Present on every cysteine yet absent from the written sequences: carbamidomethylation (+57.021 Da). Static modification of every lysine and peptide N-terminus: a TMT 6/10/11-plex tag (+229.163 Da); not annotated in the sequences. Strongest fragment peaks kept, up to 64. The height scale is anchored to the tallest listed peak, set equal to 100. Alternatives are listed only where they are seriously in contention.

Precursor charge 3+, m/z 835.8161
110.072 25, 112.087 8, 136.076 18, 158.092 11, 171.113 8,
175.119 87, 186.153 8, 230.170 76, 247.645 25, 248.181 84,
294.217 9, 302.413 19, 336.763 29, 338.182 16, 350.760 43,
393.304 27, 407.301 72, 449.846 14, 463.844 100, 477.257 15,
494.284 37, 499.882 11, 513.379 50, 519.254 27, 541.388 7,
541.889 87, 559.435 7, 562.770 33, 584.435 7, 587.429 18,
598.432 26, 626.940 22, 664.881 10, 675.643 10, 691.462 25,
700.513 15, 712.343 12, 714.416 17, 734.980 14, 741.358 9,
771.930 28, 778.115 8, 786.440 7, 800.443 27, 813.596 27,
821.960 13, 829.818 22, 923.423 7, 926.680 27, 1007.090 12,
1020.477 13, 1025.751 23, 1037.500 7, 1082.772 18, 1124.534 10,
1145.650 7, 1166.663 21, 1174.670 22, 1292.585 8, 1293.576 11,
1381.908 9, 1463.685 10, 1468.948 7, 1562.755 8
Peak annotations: b(4)++ = 463.844, y(1) = 175.119, b(6)++ = 541.889, whole tag = 230.170, b(3)++ = 407.301, b(5)++ = 513.379, b(2)++ = 350.760, y(3) = 494.284, y(9)++ = 562.770, b(3) = 813.596, y(8)++ = 519.254, b(4) = 926.680, b(7)++ = 598.432, b(9)++ = 691.462, y(3)++ = 247.645, b(5) = 1025.751, parent-H2O+++ = 829.818, b(8)++ = 626.940, imm(Y) = 136.076, b(6) = 1082.772, b(1) = 587.429, b(2) = 700.513, y(3)-NH3 = 477.257, b(10)++ = 734.980, y(8)-NH3 = 1020.477, y(12)++ = 712.343, y(11)-NH3 = 1293.576, y(1)-NH3 = 158.092, y(9) = 1124.534, y(13)-NH3 = 1463.685, b(1)++ = 294.217, b(9) = 1381.908, internal GL = 171.113, y(14)-NH3 = 1562.755, y(11)-H2O = 1292.585, imm(R-NH3) = 112.087, b(10) = 1468.948, y(7)-NH3 = 923.423, a(1) = 559.435, y(8) = 1037.500
Top candidate: KLILVGLGESPTTEDYRR, 99%
Mods: only the fixed ones
Calculated mass: 2504.4368 Da
Bond coverage: 12 of 17
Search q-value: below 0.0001

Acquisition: The sample was taken from Synechococcus elongatus PCC 7942 = FACHB-805. The study installs and optimizes an orthogonal degron system for inducible, controlled protein degradation in the cyanobacterium Synechococcus elongatus PCC 7942. Proteome-wide effects were assessed by TMT-labelled quantitative proteomics comparing uninduced cultures with cultures induced for 2 h and 4 h, three replicates each, all multiplexed in one run. The sample: strain: PCC 7942; method: TMT labelling, nanoLC-MS/MS Q Exactive HF-X, HCD DDA; mixed conditions: uninduced, 2 h induced, 4 h induced degron system (3 replicates each). The protease used was trypsin.